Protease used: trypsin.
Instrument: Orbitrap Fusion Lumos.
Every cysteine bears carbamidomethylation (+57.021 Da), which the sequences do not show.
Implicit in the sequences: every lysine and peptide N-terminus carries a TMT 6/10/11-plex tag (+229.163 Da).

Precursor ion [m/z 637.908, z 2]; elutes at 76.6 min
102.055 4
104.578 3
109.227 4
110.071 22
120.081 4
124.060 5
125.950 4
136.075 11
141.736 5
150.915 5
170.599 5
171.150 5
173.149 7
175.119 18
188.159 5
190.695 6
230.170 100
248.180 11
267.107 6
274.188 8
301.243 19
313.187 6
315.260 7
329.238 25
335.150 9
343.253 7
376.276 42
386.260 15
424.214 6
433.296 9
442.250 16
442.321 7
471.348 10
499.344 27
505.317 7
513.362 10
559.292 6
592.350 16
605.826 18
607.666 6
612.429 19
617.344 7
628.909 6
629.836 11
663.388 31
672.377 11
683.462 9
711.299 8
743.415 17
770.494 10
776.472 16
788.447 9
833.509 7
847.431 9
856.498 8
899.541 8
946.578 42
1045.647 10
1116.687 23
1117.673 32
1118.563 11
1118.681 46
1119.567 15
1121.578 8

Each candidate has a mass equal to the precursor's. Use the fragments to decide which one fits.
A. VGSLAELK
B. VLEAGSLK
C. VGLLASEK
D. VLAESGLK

Final answer: C, VGLLASEK. The counts of b and y ions that match are 5 for A, 6 for B, 13 for C and 7 for D.

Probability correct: 99%
Fragment assignments: 376.28 y1; 505.32 y2; 592.35 y3; 663.39 y4; 776.47 y5; 946.58 y7; 329.24 b1; 386.26 b2; 499.34 b3; 612.43 b4; 683.46 b5; 770.49 b6; 899.54 b7; 301.24 a1; 471.35 a3; 102.06 imm. E; 230.17 intact tag
Further peaks fit a co-eluting peptide: EEALALMNR [z=2] - 175.12 y1; 559.29 b3; 672.38 b4; 743.42 b5; 788.45 y7; 856.50 b6